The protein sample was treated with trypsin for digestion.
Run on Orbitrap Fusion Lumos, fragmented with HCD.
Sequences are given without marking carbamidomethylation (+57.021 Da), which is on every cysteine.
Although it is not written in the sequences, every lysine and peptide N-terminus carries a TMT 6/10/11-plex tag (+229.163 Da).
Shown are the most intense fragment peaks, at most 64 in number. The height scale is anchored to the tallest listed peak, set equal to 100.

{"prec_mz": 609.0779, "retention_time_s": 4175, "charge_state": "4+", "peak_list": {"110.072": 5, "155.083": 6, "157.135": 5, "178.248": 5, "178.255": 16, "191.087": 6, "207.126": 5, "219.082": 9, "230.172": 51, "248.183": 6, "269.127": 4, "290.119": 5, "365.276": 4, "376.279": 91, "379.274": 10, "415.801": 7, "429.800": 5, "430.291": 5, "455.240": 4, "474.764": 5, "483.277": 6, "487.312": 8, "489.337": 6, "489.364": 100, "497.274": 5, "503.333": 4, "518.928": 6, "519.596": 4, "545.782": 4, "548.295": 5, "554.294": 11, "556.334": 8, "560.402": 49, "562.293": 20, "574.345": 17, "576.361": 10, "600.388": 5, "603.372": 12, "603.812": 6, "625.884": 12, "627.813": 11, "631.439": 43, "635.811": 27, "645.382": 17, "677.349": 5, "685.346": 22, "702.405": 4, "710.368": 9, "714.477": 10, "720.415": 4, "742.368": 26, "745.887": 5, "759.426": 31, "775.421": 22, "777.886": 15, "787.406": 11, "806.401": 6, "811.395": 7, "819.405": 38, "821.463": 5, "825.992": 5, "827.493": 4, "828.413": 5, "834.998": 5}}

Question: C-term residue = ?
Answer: K (lysine).

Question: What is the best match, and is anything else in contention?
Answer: SLGSANPHNM[+31.9898]VNATM[+15.9949]AALK
Match probability: 0.90
Other possibilities: none found

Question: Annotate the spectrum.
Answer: imm H at 110.072; M[+15.9949]A-CO internal at 191.087; M[+15.9949]A internal at 219.082; intact tag at 230.172; M[+15.9949]AA internal at 290.119; y1 at 376.279; b2 at 430.291; b3 at 487.312; y2 at 489.364; b8^2 at 497.274; b9-NH3^2 at 545.782; b9^2 at 554.294; b4-H2O at 556.334; y3 at 560.402; b4 at 574.345; y4 at 631.439; b10^2 at 635.811; b5 at 645.382; b11^2 at 685.346; y5-CH4SO at 714.477; b12^2 at 742.368; b6 at 759.426; b13^2 at 777.886; b14-H2O^2 at 819.405; b14^2 at 828.413